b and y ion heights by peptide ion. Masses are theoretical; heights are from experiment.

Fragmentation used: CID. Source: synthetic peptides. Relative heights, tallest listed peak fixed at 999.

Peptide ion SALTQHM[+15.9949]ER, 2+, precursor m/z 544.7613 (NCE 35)
<159.076, 68> <b2>
<175.119, 235> <y1>
<272.160, 124> <b3>
<304.162, 221> <y2>
<373.208, 51> <b4>
<393.184, 48> <b7²⁺>
<409.185, 474> <y6²⁺>
<451.197, 281> <y3>
<465.727, 332> <y7²⁺>
<501.245, 361> <y8²⁺>
<501.267, 361> <b5>
<588.256, 999> <y4>
<638.326, 249> <b6>
<716.314, 190> <y5>
<785.361, 185> <b7>
<817.362, 549> <y6>
<914.404, 94> <b8>

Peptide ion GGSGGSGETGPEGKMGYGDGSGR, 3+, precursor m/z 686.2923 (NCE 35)
<202.082, 11> <b3>
<232.140, 13> <y2>
<246.114, 8> <y5²⁺>
<259.104, 27> <b4>
<316.125, 43> <b5>
<319.172, 26> <y3>
<356.156, 59> <y7²⁺>
<376.194, 336> <y4>
<403.157, 65> <b6>
<450.187, 56> <y9²⁺>
<460.179, 43> <b7>
<491.221, 164> <y5>
<514.235, 153> <y10²⁺>
<542.746, 498> <y11²⁺>
<548.242, 529> <y6>
<579.755, 65> <b14²⁺>
<589.221, 140> <b8>
<607.267, 183> <y12²⁺>
<645.275, 186> <b15²⁺>
<655.793, 653> <y13²⁺>
<684.304, 11> <y14²⁺>
<690.269, 15> <b9>
<711.306, 247> <y7>
<734.828, 987> <y15²⁺>
<747.290, 105> <b10>
<755.317, 159> <b17²⁺>
<768.327, 441> <y8>
<799.349, 306> <y16²⁺>
<827.860, 999> <y17²⁺>
<841.342, 74> <b19²⁺>
<844.343, 67> <b11>
<869.852, 30> <b20²⁺>
<871.376, 911> <y18²⁺>
<899.887, 686> <y19²⁺>
<913.368, 38> <b21²⁺>
<928.397, 621> <y20²⁺>
<941.879, 39> <b22²⁺>
<971.913, 148> <y21²⁺>
<973.386, 78> <b12>
<1000.424, 11> <y22²⁺>
<1027.463, 20> <y10>
<1030.407, 28> <b13>
<1084.484, 44> <y11>
<1158.502, 29> <b14>
<1213.527, 8> <y12>
<1289.543, 3> <b15>
<1310.579, 9> <y13>
<1346.564, 10> <b16>
<1566.649, 2> <b18>

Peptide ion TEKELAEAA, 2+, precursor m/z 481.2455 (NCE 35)
<161.092, 92> <y2>
<231.098, 81> <b2>
<290.135, 34> <y3>
<301.163, 1> <b5²⁺>
<336.682, 8> <b6²⁺>
<359.193, 15> <b3>
<361.172, 72> <y4>
<401.203, 102> <b7²⁺>
<436.722, 999> <b8²⁺>
<474.256, 10> <y5>
<488.235, 12> <b4>
<601.319, 110> <b5>
<603.298, 13> <y6>
<672.356, 118> <b6>
<731.393, 166> <y7>
<801.399, 306> <b7>
<860.436, 2> <y8>
<872.436, 42> <b8>

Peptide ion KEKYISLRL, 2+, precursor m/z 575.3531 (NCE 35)
<258.145, 128> <b2>
<275.155, 8> <b4²⁺>
<288.203, 37> <y2>
<301.205, 3> <y5²⁺>
<331.697, 4> <b5²⁺>
<375.213, 34> <b6²⁺>
<386.240, 175> <b3>
<401.287, 63> <y3>
<431.755, 3> <b7²⁺>
<446.784, 392> <y7²⁺>
<488.319, 566> <y4>
<509.806, 500> <b8²⁺>
<511.306, 309> <y8²⁺>
<549.303, 159> <b4>
<601.403, 614> <y5>
<662.387, 126> <b5>
<749.419, 27> <b6>
<764.466, 999> <y6>
<862.503, 32> <b7>
<892.561, 647> <y7>
<1021.604, 498> <y8>

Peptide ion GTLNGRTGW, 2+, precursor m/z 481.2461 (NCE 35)
<159.076, 64> <b2>
<205.097, 174> <y1>
<260.137, 1> <y4²⁺>
<262.119, 80> <y2>
<272.160, 27> <b3>
<300.167, 1> <b6²⁺>
<345.670, 19> <y6²⁺>
<350.690, 4> <b7²⁺>
<363.166, 130> <y3>
<379.201, 18> <b8²⁺>
<386.203, 117> <b4>
<402.212, 999> <y7²⁺>
<443.225, 19> <b5>
<452.735, 57> <y8²⁺>
<519.267, 59> <y4>
<576.289, 461> <y5>
<599.326, 194> <b6>
<690.332, 739> <y6>
<700.374, 73> <b7>
<757.395, 163> <b8>
<803.416, 160> <y7>
<904.464, 1> <y8>

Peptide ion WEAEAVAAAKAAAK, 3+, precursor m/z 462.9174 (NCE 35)
<145.097, 1> <y3²⁺>
<147.113, 13> <y1>
<218.150, 10> <y2>
<244.663, 8> <y5²⁺>
<280.182, 21> <y6²⁺>
<289.187, 26> <y3>
<316.129, 292> <b2>
<351.219, 96> <y8²⁺>
<360.224, 44> <y4>
<387.166, 35> <b3>
<400.753, 159> <y9²⁺>
<436.272, 288> <y10²⁺>
<488.319, 24> <y5>
<500.793, 164> <y11²⁺>
<514.264, 10> <b10²⁺>
<516.209, 7> <b4>
<536.311, 999> <y12²⁺>
<549.783, 23> <b11²⁺>
<559.356, 44> <y6>
<585.301, 19> <b12²⁺>
<587.246, 64> <b5>
<600.833, 300> <y13²⁺>
<620.820, 34> <b13²⁺>
<630.393, 56> <y7>
<686.314, 10> <b6>
<701.430, 48> <y8>
<757.352, 11> <b7>
<800.499, 5> <y9>
<828.389, 6> <b8>
<871.536, 5> <y10>
<899.426, 2> <b9>
<1000.579, 2> <y11>
<1098.558, 1> <b11>

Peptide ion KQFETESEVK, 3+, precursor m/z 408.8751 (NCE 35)
<129.084, 100> <b2²⁺>
<147.113, 76> <y1>
<188.116, 8> <y3²⁺>
<231.632, 99> <y4²⁺>
<246.181, 316> <y2>
<257.161, 27> <b2>
<267.140, 243> <b4²⁺>
<296.153, 101> <y5²⁺>
<317.663, 357> <b5²⁺>
<346.677, 431> <y6²⁺>
<375.224, 96> <y3>
<382.185, 567> <b6²⁺>
<404.229, 89> <b3>
<425.701, 70> <b7²⁺>
<462.256, 999> <y4>
<484.732, 125> <y8²⁺>
<490.222, 92> <b8²⁺>
<533.272, 330> <b4>
<539.756, 72> <b9²⁺>
<548.761, 41> <y9²⁺>
<591.298, 346> <y5>
<634.320, 124> <b5>
<692.346, 126> <y6>
<763.362, 32> <b6>
<850.394, 1> <b7>
<979.437, 4> <b8>

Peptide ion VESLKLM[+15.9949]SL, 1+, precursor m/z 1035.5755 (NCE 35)
<316.150, 39> <b3>
<366.169, 15> <y3>
<429.234, 113> <b4>
<479.253, 46> <y4>
<557.329, 266> <b5>
<607.348, 356> <y5>
<670.413, 999> <b6>
<720.432, 168> <y6>
<807.464, 530> <y7>
<817.449, 843> <b7>
<904.481, 473> <b8>
<936.507, 29> <y8>

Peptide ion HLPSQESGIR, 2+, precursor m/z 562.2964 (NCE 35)
<175.119, 1> <y1>
<251.150, 382> <b2>
<281.153, 1> <y5²⁺>
<282.150, 1> <b5²⁺>
<345.182, 4> <y6²⁺>
<345.224, 4> <y3>
<388.698, 1> <y7²⁺>
<390.188, 1> <b7²⁺>
<432.257, 20> <y4>
<435.235, 1> <b4>
<437.225, 10> <y8²⁺>
<493.767, 55> <y9²⁺>
<689.358, 6> <y6>
<692.336, 12> <b6>
<776.390, 6> <y7>
<779.368, 3> <b7>
<836.390, 3> <b8>
<873.442, 999> <y8>
<949.474, 4> <b9>
<986.527, 18> <y9>

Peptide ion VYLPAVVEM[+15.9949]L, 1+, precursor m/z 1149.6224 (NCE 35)
<376.223, 21> <b3>
<408.180, 18> <y3>
<473.276, 3> <b4>
<507.248, 47> <y4>
<544.313, 78> <b5>
<606.317, 72> <y5>
<643.381, 430> <b6>
<677.354, 10> <y6>
<742.450, 326> <b7>
<774.407, 999> <y7>
<871.492, 203> <b8>
<887.491, 366> <y8>
<1018.528, 439> <b9>
<1050.554, 7> <y9>

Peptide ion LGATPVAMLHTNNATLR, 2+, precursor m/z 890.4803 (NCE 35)
<288.203, 6> <y2>
<343.198, 10> <b4>
<389.251, 48> <y3>
<440.250, 45> <b5>
<460.288, 43> <y4>
<496.273, 44> <b10²⁺>
<520.286, 28> <y9²⁺>
<539.319, 47> <b6>
<574.331, 56> <y5>
<585.806, 17> <y10²⁺>
<610.356, 66> <b7>
<621.325, 27> <y11²⁺>
<670.859, 21> <y12²⁺>
<688.374, 165> <y6>
<696.359, 6> <b14²⁺>
<719.385, 999> <y13²⁺>
<741.396, 96> <b8>
<746.882, 14> <b15²⁺>
<769.909, 214> <y14²⁺>
<789.421, 475> <y7>
<803.424, 110> <b16²⁺>
<805.428, 176> <y15²⁺>
<833.938, 100> <y16²⁺>
<854.480, 335> <b9>
<926.480, 885> <y8>
<991.539, 203> <b10>
<1039.564, 419> <y9>
<1092.587, 80> <b11>
<1170.605, 515> <y10>
<1206.630, 53> <b12>
<1241.642, 461> <y11>
<1320.673, 31> <b13>
<1340.710, 77> <y12>
<1391.710, 76> <b14>
<1437.763, 350> <y13>
<1492.758, 25> <b15>
<1605.842, 85> <b16>
<1609.848, 4> <y15>

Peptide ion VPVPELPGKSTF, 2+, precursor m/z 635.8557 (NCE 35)
<197.128, 73> <b2>
<267.134, 13> <y2>
<296.197, 168> <b3>
<318.671, 12> <y6²⁺>
<354.166, 15> <y3>
<375.213, 6> <y7²⁺>
<393.250, 6> <b4>
<459.276, 1> <b9²⁺>
<482.261, 17> <y4>
<488.261, 356> <y9²⁺>
<502.792, 8> <b10²⁺>
<522.292, 42> <b5>
<537.795, 161> <y10²⁺>
<539.282, 32> <y5>
<553.316, 74> <b11²⁺>
<586.322, 89> <y11²⁺>
<636.335, 1> <y6>
<732.429, 6> <b7>
<749.419, 100> <y7>
<789.451, 20> <b8>
<878.462, 31> <y8>
<917.545, 103> <b9>
<975.515, 999> <y9>
<1004.578, 17> <b10>
<1074.583, 89> <y10>
<1105.625, 18> <b11>
<1171.636, 13> <y11>